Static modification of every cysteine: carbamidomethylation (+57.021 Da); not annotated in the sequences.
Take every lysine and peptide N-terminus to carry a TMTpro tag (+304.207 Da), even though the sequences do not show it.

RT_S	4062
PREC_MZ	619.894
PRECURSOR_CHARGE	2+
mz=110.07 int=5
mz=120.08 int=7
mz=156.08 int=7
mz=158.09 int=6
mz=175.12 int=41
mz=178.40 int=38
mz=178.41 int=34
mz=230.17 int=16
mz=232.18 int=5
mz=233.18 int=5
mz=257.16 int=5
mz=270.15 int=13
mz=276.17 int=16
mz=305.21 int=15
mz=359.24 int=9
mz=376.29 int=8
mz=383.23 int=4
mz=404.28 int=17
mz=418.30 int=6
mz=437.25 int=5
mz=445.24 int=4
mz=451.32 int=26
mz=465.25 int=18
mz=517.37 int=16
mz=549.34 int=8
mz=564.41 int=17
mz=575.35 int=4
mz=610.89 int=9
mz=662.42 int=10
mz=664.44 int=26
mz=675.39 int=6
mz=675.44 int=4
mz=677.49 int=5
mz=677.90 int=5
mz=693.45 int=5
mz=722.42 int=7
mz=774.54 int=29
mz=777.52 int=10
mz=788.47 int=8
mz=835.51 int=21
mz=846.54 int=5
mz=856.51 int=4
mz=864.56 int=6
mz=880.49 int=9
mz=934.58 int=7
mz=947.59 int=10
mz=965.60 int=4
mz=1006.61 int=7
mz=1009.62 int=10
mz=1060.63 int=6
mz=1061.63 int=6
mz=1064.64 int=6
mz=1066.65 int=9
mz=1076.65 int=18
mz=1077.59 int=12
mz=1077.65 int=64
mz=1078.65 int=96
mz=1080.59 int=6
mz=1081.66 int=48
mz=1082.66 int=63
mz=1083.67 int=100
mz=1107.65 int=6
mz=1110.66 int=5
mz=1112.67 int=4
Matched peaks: 175.12 is y1, 575.35 is y5, 722.42 is y6, 835.51 is y7, 404.28 is b1, 517.37 is b2, 664.44 is b3, 777.52 is b4, 864.56 is b5, 965.60 is b6, 158.09 is y1-NH3, 257.16 is y2-NH3, 445.24 is y4-NH3, 846.54 is b5-H2O, 947.59 is b6-H2O, 376.29 is a1, 610.89 is precursor-H2O^2, 120.08 is imm(F), 305.21 is intact tag
Leading candidate: VLFLSTVR
Confidence in the match: 99%
PTMs: only the fixed ones | Share of listed intensity explained: 22% | Backbone bonds with an ion: 7 of 7 | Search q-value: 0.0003 | Protein match: Probable helicase with zinc finger domain (HELZ, P42694) | Taxon: Homo sapiens | Order not fixed by the main ion series: none

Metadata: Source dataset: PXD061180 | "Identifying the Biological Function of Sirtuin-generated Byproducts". The specimen is from Homo sapiens. Sample details: strain: HCT116; material: cell lysate; extract: soluble fraction after 48-58 °C heat gradient; multiplexed treatments: water control, O-acetyl-ADP-ribose, ADP-ribose, nicotinamide, NAD, AMP (1 mM each). The peptides result from digestion with trypsin. MS2 spectra: HCD, acquired on Orbitrap Fusion Lumos.